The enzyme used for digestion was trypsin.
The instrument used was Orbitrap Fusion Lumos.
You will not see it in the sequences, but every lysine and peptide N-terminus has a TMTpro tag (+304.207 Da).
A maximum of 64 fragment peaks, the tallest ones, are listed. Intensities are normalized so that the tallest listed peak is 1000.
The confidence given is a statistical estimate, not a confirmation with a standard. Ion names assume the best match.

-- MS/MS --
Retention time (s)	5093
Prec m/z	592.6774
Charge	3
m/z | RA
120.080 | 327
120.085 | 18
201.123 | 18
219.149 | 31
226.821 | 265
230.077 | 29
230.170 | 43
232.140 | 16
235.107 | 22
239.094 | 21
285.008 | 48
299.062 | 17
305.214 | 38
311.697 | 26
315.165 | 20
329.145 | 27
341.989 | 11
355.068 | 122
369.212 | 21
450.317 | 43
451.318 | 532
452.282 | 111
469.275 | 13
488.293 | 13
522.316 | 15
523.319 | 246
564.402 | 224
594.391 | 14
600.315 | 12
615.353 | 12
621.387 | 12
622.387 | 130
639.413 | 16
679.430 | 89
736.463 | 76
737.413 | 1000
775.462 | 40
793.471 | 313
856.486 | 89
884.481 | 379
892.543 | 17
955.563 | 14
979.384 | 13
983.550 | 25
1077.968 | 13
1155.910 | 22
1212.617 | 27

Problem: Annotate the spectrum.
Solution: 451.318 is y1 +K | 564.402 is y2 +L | 679.430 is y3 +D | 793.471 is y5 +GG | 892.543 is y6 +V | 452.282 is b1 +F | 523.319 is b2 +A | 622.387 is b3 +V | 737.413 is b4 +D | 884.481 is b5 +F | 983.550 is b6 +V | 1212.617 is b9 +GGD | 775.462 is y5-H2O | 594.391 is a3 | 856.486 is a5 | 230.077 is int(GGD) | 329.145 is int(VGGD) | 120.080 is Imm-F | 305.214 is whole tag

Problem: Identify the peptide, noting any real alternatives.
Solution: FAVDFVGGDLK
Confidence in the match: firm, 99%

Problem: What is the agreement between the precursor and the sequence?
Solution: Calculated m/z 592.6778 implies an error of -0.6 ppm.